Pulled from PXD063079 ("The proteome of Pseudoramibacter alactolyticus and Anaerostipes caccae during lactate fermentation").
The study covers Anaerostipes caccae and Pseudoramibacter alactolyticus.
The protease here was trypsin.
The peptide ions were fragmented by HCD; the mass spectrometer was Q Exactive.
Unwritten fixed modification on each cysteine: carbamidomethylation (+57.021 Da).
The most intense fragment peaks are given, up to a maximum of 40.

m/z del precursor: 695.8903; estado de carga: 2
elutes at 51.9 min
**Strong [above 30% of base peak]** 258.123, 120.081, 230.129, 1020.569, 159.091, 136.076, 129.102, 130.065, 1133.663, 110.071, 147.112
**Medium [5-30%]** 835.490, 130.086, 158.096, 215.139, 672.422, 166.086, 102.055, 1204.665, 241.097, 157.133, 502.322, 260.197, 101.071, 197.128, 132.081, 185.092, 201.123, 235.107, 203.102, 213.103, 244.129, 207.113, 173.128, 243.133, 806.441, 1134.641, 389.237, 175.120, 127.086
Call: WAIGQYGLIELK
How sure: 99%
Not ruled out: none found
Modified residues: none
Formula: C67H103N15O17
Monoisotopic mass: 1389.7656 Da
Precursor error: +0.3 ppm
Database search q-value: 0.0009
Source protein: Triosephosphate isomerase (tpiA, E6MG41)
Species: Pseudoramibacter alactolyticus
Residues the ladder does not order: W1-A2, G4-Q5, G7-L8
Peak identities: 147.112 [y1]; 260.197 [y2]; 389.237 [y3]; 502.322 [y4]; 672.422 [y6]; 835.490 [y7]; 1020.569 [y9]; 1133.663 [y10]; 258.123 [b2]; 129.102 [y1-H2O]; 130.086 [y1-NH3]; 230.129 [a2]; 215.139 [internal IE-CO]; 243.133 [internal IE]; 101.071 [immonium Q]; 102.055 [immonium E]; 136.076 [immonium Y]; 159.091 [immonium W]